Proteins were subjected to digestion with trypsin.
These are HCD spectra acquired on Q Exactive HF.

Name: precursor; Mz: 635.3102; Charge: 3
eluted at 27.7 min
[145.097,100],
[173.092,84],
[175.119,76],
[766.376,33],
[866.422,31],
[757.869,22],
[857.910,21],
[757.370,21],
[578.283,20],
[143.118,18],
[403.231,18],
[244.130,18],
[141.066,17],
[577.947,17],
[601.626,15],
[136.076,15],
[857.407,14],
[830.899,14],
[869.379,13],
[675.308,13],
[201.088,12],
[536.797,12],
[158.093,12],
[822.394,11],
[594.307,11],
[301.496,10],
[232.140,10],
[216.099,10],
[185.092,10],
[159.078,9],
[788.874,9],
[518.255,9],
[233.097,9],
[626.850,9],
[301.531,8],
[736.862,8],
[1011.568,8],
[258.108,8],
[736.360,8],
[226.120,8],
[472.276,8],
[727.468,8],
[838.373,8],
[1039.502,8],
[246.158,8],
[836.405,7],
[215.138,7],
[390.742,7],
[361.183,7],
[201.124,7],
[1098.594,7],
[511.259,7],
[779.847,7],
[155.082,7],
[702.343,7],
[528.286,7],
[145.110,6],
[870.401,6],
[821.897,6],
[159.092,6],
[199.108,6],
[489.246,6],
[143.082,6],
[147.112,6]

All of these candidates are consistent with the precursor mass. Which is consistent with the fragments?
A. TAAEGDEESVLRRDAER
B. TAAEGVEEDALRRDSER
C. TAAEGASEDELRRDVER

Which one? C, TAAEGASEDELRRDVER.

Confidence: 99%
Interpreted peaks: 141.066 internal AS-H2O | 143.082 internal AA | 145.097 a2 | 155.082 b2-H2O | 158.093 y1-NH3 | 159.078 internal AS | 173.092 b2 | 175.119 y1 | 201.088 internal AE | 216.099 internal GAS | 226.120 b3-H2O | 244.130 b3 | 258.108 internal AEG | 403.231 y3 | 472.276 y7 2+ | 518.255 y4 | 528.286 y8-NH3 2+ | 536.797 y8 2+ | 577.947 y15 3+ | 578.283 y15 3+ isotope | 594.307 y9 2+ | 601.626 y16 3+ | 702.343 y11 2+ | 757.370 y13-H2O 2+ | 757.869 y13-NH3 2+ | 766.376 y13 2+ | 821.897 y14-H2O 2+ | 822.394 y14-NH3 2+ | 830.899 y14 2+ | 857.407 y15-H2O 2+ | 857.910 y15-NH3 2+ | 866.422 y15 2+
Probable second peptide in the scan: EMVAYGEGAADR, 2+, precursor 634.78. Ions: 361.183 y3 | 489.246 y5 | 675.308 y7 | 838.373 y8